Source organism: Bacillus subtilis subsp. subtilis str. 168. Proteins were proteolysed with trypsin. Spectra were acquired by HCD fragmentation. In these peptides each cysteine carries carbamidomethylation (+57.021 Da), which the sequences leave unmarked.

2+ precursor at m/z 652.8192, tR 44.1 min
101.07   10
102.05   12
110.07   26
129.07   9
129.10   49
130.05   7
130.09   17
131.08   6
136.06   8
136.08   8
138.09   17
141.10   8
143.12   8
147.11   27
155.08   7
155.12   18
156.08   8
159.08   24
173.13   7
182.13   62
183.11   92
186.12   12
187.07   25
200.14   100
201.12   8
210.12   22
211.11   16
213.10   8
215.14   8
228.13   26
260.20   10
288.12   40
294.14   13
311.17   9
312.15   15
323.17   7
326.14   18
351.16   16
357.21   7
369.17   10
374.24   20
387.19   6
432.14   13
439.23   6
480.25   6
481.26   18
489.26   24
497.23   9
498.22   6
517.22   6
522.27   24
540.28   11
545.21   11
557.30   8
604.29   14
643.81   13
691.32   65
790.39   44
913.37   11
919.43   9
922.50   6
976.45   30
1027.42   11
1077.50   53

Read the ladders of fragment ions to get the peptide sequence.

Precursor record: m/z 652.8192 | charge 2+ | neutral mass 1303.624 Da.

y ladder, read from the C-terminal end, beginning with water plus a proton (19.018):
y1 147.11: +128.09 = K
y2 260.20: +113.09 = L/I
y3 374.24: +114.04 = N
y4 489.26: +115.02 = D
y5 604.29: +115.03 = D
y6 691.32: +87.03 = S
y7 790.39: +99.07 = V
y8 919.43: +129.04 = E
y9 976.45: +57.02 = G
y10 1077.50: +101.05 = T
Difference between MH+ and the last y ion: 227.13 = a gap that may be A + R, or L/I + N, or Q + V (this step gives no order)

Putting the steps together: <gap 227.13>TGEVSDDNLK. This is not a full sequence. L is written for L/I.

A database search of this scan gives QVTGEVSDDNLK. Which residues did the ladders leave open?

QV accounts for the 227.13 gap (calc. 227.127).
The whole peptide comes to 1303.626 Da, against 1303.624 measured.

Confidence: firm, 99%
Matched peaks:
  101.07 a1+
  102.05 Imm-E
  129.10 y1-H2O+
  130.09 y1-NH3+
  131.08 internal TG-CO
  147.11 y1+
  159.08 internal TG
  173.13 internal VT-CO
  183.11 internal VT-H2O
  187.07 internal GE
  200.14 a2+
  201.12 internal VT
  210.12 b2-H2O+
  211.11 b2-NH3+
  228.13 b2+
  260.20 y2+
  288.12 internal TGE
  311.17 b3-H2O+
  312.15 b3-NH3+
  357.21 y3-NH3+
  369.17 b4-NH3+
  374.24 y3+
  387.19 y7-NH3++
  432.14 internal SDDN
  489.26 y4+
  497.23 b5-H2O+
  604.29 y5+
  643.81 p-H2O++
  691.32 y6+
  790.39 y7+
  919.43 y8+
  976.45 y9+
  1027.42 b10-H2O+
  1077.50 y10+